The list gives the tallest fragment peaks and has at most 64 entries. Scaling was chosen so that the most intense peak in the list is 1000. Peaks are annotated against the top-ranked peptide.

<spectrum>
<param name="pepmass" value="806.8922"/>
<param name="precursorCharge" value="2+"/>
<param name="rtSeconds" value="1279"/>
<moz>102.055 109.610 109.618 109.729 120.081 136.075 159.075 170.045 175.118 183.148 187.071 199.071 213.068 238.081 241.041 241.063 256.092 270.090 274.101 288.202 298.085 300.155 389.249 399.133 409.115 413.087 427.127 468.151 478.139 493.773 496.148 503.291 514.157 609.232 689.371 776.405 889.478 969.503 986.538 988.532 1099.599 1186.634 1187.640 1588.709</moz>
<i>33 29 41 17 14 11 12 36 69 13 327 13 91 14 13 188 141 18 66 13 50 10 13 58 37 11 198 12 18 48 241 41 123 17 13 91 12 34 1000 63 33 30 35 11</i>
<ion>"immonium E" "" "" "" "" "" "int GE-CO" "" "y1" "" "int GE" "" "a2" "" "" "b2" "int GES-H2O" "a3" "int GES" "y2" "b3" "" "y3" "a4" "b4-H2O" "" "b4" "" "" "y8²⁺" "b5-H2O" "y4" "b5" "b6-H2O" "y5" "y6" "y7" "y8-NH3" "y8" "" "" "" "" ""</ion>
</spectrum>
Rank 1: C(pyrocam)PGESIPLSWNTIR
Probability: 75%
Measured neutral mass: 1611.770 Da

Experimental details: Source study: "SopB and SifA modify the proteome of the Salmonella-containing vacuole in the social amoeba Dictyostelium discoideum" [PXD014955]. Species listed for the study: Dictyostelium discoideum and Salmonella enterica subsp. enterica serovar Typhimurium str. 14028S. Experimental condition: fraction: gel slice 1. Enzyme used for proteolysis: trypsin. Instrument: Q Exactive (fragmentation by HCD).